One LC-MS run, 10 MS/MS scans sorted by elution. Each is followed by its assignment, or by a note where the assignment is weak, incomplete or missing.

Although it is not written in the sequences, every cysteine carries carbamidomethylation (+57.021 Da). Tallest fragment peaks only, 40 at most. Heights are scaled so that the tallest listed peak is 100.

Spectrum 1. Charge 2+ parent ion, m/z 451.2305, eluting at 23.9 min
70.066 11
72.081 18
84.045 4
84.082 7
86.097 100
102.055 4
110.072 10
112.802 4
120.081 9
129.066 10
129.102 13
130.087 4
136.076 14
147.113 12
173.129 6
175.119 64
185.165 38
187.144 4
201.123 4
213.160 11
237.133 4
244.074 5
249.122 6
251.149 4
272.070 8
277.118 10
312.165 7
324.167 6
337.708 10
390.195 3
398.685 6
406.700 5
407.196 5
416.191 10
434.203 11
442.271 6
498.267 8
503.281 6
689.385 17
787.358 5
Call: ISDYAGFK as its M+1 isotope, probability 0.55
Fragment ions:
84.082: K-NH3 immonium
86.097: L/I immonium
120.081: F immonium
129.102: y1-H2O
130.087: y1-NH3
136.076: Y immonium
147.113: y1
173.129: a2
201.123: b2
787.358: y7

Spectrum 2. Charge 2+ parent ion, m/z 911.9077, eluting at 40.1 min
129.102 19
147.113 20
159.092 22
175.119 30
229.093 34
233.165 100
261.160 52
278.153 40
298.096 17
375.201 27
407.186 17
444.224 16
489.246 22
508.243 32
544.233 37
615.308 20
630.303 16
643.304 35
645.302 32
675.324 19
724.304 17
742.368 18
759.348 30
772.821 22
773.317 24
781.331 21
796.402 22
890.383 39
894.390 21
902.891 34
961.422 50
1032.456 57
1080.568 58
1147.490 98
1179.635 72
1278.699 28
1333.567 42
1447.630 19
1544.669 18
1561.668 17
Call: FLNNWDAAMNHTEMK as its M+1 isotope, probability 0.99
Fragment ions:
129.102: y1-H2O
147.113: y1
159.092: W immonium
229.093: int. NN
233.165: a2
261.160: b2
278.153: y2
375.201: b3
489.246: b4
508.243: y4
645.302: y5
675.324: b5
724.304: y12^2
759.348: y6
772.821: b13^2
773.317: b6-NH3
781.331: y13^2
890.383: y7
902.891: parent-NH3^2
961.422: y8
1032.456: y9
1147.490: y10
1333.567: y11
1447.630: y12
1544.669: b13
1561.668: y13

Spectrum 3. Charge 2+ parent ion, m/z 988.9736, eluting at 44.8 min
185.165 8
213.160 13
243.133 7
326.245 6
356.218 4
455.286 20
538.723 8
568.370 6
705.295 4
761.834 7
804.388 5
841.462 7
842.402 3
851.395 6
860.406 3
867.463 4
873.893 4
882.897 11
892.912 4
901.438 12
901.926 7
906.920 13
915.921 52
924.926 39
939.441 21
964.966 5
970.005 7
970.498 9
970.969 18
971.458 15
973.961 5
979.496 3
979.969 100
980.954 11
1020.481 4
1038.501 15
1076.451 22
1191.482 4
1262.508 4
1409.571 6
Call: LVIEIFADHPGQSGGAAEK, carrying a calcium ion in place of two protons (+37.947 Da) at an undetermined site, probability 0.90
Fragment ions:
185.165: a2
213.160: b2
243.133: int. IE
326.245: b3
356.218: int. IEI
455.286: b4
568.370: b5
705.295: y14^2
761.834: y15^2
804.388: y9
842.402: b17-H2O^2
851.395: b17^2
873.893: y17-H2O^2
882.897: y17^2
901.438: y10
906.920: b18-H2O^2
915.921: b18^2
939.441: b8
979.969: parent-H2O^2
1020.481: y11-H2O
1038.501: y11
1191.482: y12
1262.508: y13
1409.571: y14

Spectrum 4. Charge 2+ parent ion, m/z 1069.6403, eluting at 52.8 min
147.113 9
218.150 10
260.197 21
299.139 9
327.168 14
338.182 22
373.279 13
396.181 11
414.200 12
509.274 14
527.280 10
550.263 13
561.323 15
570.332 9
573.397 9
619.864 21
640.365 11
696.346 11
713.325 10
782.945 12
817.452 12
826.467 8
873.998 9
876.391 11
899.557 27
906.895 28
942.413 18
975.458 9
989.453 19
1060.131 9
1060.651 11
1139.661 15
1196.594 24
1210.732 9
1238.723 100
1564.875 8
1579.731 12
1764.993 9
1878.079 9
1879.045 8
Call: IQNRQATITVIPSAASLIIK as its M+1 isotope, probability 0.85
Fragment ions:
147.113: y1
260.197: y2
327.168: int. PSAA
338.182: b3-H2O
373.279: y3
414.200: int. PSAAS
527.280: int. PSAASL
573.397: y5
619.864: b11^2
782.945: b15^2
817.452: b16-H2O^2
826.467: b16^2
873.998: b17-H2O^2
899.557: y9
1060.131: parent-H2O^2
1210.732: a11
1238.723: b11
1564.875: b15
1764.993: b17
1878.079: b18

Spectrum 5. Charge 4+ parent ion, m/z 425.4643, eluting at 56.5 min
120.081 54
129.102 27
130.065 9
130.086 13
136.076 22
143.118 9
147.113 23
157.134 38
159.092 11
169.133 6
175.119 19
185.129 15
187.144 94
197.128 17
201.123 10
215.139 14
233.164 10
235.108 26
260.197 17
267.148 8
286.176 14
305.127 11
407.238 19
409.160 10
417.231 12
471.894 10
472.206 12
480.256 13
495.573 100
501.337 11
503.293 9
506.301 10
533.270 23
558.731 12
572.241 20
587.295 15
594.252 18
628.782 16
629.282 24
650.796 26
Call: TIAIIAEGIPENYTR, carrying a calcium ion in place of two protons (+37.947 Da) at an undetermined site, probability 0.90
Fragment ions:
136.076: Y immonium
175.119: y1
187.144: a2
197.128: b2-H2O
215.139: b2
286.176: b3
409.160: y6^2
558.731: y9^2
594.252: y10^2
650.796: y11^2

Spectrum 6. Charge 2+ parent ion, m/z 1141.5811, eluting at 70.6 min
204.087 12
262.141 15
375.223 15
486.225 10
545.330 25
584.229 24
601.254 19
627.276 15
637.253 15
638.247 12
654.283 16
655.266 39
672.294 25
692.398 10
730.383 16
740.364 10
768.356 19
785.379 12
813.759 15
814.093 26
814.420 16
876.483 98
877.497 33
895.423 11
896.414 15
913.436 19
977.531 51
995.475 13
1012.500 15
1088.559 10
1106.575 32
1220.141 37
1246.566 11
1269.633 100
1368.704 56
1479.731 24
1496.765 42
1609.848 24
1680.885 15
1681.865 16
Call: IGSNNDALQVYETPSFGLLDK as its M+1 isotope, probability 0.90
Fragment ions:
262.141: y2
375.223: y3
545.330: y5
584.229: b6-NH3
601.254: b6
654.283: b7-H2O
655.266: b7-NH3
672.294: b7
692.398: y6
768.356: b8-NH3
785.379: b8
876.483: y8
895.423: b9-H2O
896.414: b9-NH3
913.436: b9
977.531: y9
995.475: b10-NH3
1012.500: b10
1088.559: y10-H2O
1106.575: y10
1269.633: y11
1368.704: y12
1479.731: y13-NH3
1496.765: y13
1609.848: y14
1680.885: y15

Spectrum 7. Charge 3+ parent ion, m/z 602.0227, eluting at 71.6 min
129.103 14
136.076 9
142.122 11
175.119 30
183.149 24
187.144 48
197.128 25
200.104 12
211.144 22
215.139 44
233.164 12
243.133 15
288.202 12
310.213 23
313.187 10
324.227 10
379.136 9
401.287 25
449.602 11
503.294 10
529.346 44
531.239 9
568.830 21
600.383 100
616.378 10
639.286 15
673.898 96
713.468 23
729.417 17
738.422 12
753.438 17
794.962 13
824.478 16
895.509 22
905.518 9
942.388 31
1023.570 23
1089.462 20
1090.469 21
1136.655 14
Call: ITLEPIIQAAHLLQSR as its M+1 isotope, probability 0.99
Fragment ions:
175.119: y1
183.149: int. PI-CO
187.144: a2
197.128: b2-H2O
200.104: int. QA
211.144: int. PI
215.139: b2
243.133: int. LE
310.213: b3-H2O
313.187: int. IQA
324.227: int. PII
503.294: y4
568.830: y10^2
616.378: y5
673.898: y12^2
729.417: y13-H2O^2
738.422: y13^2
753.438: y6
794.962: y14^2
824.478: y7
895.509: y8
1023.570: y9
1136.655: y10

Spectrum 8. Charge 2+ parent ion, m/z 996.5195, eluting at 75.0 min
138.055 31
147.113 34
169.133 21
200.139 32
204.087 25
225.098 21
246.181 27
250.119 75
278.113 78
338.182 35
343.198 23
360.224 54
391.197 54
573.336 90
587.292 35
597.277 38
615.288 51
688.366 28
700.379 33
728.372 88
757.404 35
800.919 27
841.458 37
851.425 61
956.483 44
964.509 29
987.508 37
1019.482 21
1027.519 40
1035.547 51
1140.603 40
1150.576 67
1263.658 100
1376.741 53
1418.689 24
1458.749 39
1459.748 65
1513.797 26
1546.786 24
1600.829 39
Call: NYLSHLLDAIYDGGVNVK as its M+1 isotope, probability 0.99
Fragment ions:
147.113: y1
225.098: int. SH
246.181: y2
250.119: a2
278.113: b2
338.182: int. LSH
343.198: y3-NH3
360.224: y3
391.197: b3
573.336: y6
587.292: a5
597.277: b5-H2O
615.288: b5
688.366: y7
700.379: a6
728.372: b6
757.404: y14^2
800.919: y15^2
841.458: b7
851.425: y8
956.483: b8
964.509: y9
987.508: parent-NH3^2
1027.519: b9
1035.547: y10
1140.603: b10
1150.576: y11
1263.658: y12
1376.741: y13
1418.689: b12
1513.797: y14
1600.829: y15

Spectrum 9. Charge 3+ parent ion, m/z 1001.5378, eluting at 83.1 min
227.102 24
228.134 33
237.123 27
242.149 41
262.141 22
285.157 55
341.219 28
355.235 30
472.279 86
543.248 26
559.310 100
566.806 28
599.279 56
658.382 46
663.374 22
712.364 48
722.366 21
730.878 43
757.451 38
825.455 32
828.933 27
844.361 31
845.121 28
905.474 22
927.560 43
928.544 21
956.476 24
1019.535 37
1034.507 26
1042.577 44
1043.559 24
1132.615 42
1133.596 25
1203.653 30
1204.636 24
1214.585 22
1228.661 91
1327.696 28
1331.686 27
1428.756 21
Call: HILGLEGNANIAQELTVWDGIVVSPLDK as its M+1 isotope, probability 0.99
Fragment ions:
228.134: int. NI
262.141: y2
472.279: y4
559.310: y5
566.806: b11^2
658.382: y6
663.374: b6
722.366: b14-NH3^2
730.878: b14^2
757.451: y7
828.933: b16-H2O^2
905.474: b9
927.560: y9
1019.535: b10
1042.577: y10
1132.615: b11
1203.653: b12
1228.661: y11
1331.686: b13
1428.756: y13

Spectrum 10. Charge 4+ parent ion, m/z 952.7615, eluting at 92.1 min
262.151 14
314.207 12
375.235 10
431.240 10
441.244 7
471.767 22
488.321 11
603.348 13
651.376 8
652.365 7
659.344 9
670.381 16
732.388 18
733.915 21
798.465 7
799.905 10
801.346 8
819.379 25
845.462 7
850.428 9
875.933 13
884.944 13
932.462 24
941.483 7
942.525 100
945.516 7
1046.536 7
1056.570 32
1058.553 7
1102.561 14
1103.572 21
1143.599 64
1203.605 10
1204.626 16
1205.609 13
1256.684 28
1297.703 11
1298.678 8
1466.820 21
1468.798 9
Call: SILENLKPLDSSWDTSILVNNPLLSNPLEDIISR as its M+2 isotope, probability 0.90
Fragment ions:
262.151: y2
314.207: b3
375.235: y3
441.244: int. LVNN
471.767: y8^2
488.321: y4
603.348: y5
652.365: b6-H2O
670.381: b6
732.388: y6
733.915: y13^2
798.465: b7
799.905: b14^2
850.428: b15^2
884.944: b16-H2O^2
941.483: b17-H2O^2
942.525: y8
945.516: y17-NH3^2
1056.570: y9
1143.599: y10
1256.684: y11
1297.703: b12
1298.678: y23^2
1466.820: y13

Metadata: The sample under study is from Psylliodes chrysocephalus. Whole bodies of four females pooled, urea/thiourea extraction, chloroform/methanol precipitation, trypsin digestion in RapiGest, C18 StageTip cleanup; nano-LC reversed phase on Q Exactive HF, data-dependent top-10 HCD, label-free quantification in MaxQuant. Sample details: material: whole body, adult females (pool of 4). Enzymatic digestion was performed using trypsin. Method used for fragmentation: HCD.